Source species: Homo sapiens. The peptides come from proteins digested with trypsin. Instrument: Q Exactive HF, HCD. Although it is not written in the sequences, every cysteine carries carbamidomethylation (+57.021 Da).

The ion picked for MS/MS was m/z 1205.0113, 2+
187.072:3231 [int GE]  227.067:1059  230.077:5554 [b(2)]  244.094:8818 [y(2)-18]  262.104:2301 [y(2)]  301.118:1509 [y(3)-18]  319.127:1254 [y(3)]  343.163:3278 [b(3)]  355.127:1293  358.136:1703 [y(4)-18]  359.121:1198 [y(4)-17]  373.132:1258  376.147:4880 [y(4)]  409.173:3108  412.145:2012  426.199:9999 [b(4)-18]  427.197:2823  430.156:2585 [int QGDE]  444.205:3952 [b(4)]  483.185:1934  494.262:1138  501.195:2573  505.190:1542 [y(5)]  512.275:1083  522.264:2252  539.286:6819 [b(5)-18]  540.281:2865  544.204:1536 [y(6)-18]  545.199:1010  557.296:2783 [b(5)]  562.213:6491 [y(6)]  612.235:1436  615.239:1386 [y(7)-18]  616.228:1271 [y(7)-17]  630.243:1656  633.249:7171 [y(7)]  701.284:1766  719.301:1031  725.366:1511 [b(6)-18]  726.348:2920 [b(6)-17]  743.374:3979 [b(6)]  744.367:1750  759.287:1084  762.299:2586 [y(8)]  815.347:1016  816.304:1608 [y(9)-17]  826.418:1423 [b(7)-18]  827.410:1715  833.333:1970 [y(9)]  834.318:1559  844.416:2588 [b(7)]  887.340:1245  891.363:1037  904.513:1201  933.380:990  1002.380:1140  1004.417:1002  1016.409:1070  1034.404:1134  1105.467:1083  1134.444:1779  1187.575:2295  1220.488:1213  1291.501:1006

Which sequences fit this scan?
DNLTLWTSDTQGDEAEAGEGGEN [0.99]

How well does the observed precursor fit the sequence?
Computed m/z 1205.0017, giving +8.0 ppm error.

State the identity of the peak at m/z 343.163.
The ion b(3) gives the peak at m/z 343.163; it corresponds to the first 3 residues (DNL), charge 1+.

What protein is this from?
14-3-3 protein zeta/delta (YWHAZ, P63104), residues 223 to 245.